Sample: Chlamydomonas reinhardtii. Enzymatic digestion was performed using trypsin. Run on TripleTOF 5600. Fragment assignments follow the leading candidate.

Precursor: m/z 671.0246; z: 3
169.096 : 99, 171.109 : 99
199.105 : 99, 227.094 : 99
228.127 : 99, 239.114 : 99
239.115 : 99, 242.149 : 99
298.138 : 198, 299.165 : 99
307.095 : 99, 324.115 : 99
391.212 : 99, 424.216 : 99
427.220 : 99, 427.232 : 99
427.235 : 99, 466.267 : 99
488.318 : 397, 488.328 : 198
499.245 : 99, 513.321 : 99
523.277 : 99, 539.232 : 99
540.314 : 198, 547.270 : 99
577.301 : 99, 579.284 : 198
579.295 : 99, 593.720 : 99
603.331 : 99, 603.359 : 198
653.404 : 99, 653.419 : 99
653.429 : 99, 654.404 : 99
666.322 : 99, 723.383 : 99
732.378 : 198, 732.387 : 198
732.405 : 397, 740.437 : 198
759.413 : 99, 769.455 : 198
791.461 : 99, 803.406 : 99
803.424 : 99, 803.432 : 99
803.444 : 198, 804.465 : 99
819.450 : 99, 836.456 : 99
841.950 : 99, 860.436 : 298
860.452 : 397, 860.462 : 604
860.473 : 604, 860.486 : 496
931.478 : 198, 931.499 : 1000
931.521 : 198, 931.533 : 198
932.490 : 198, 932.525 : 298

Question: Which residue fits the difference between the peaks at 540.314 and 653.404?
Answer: A gap of 113.090 fits leucine or isoleucine (L/I), residue mass 113.084.

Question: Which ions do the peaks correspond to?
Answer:
488.318: y4
732.387: y6 +ED
803.424: y7 +A
860.452: y8 +G
931.478: y9 +A
579.295: y11^2 +PE
299.165: b3 +AVQ
427.232: b4 +Q
540.314: b5 +L
653.404: b6 +L
740.437: b7 +S
523.277: b5-NH3
836.456: b8-H2O
298.138: int(PEA)

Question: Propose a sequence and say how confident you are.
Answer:
  AVQQLLSNPEAGAEDTVLR	very strong

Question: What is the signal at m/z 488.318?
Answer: m/z 488.318 is y4: the last 4 residues (TVLR), charge 1+.